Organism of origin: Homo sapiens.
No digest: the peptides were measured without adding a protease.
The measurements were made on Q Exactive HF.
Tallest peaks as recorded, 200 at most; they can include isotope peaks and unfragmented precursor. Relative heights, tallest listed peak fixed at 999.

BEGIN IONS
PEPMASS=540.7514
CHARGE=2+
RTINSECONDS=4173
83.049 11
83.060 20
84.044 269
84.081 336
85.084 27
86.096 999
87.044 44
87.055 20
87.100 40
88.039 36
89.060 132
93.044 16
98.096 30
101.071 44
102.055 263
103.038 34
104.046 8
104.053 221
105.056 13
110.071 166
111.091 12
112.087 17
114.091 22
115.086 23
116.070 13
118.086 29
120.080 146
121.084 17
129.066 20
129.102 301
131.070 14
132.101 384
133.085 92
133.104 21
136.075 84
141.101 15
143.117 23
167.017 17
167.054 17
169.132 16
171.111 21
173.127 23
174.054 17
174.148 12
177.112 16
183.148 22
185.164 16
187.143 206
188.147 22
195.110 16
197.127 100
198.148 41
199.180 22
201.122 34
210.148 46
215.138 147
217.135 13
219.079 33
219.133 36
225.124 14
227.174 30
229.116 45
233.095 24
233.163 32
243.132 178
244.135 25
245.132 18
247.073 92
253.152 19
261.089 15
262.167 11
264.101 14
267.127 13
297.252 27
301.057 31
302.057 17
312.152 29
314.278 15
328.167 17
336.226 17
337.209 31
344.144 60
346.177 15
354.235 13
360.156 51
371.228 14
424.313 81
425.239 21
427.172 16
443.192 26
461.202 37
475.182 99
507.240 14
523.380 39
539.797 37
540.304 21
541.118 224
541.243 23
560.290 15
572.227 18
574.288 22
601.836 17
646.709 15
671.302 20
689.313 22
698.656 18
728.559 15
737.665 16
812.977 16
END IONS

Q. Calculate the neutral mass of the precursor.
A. 1079.488 Da, where the mass equals 2 times (m/z − 1.00728).

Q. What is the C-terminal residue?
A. It is leucine or isoleucine (L/I).

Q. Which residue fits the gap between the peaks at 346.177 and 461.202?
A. gap=115.025; residue=aspartate (D); residue mass=115.027

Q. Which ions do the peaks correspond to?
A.
y1 +L 132.101
b2 +TL 215.138
b3 +M 346.177
b4 +D 461.202
b5 +L 574.288
b6 +D 689.313
y1-H2O 114.091
y2-H2O 243.132
b2-H2O 197.127
b3-H2O 328.167
b4-H2O 443.192
b6-H2O 671.302
a2 187.143
int DLD 344.144
int LMD 360.156
int MDLD 475.182
imm(E-H2O) 84.044
imm(L/I) 86.096
imm(D) 88.039
imm(E) 102.055
imm(M) 104.053
imm(L/I) M+1 87.100
imm(M) M+1 105.056
y1 M+1 133.104
a2 M+1 188.147
y2-H2O M+1 244.135

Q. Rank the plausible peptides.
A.
1. TLMDLDMEL 0.99

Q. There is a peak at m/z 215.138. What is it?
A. The peak at m/z 215.138 is the ion b2, which here means the first 2 residues (TL), charge 1+.

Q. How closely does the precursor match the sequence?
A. The theoretical value, m/z 540.7512, yields a relative error of +0.3 ppm.

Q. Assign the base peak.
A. m/z 86.096 is identified as imm(L/I), representing the immonium ion of leucine or isoleucine.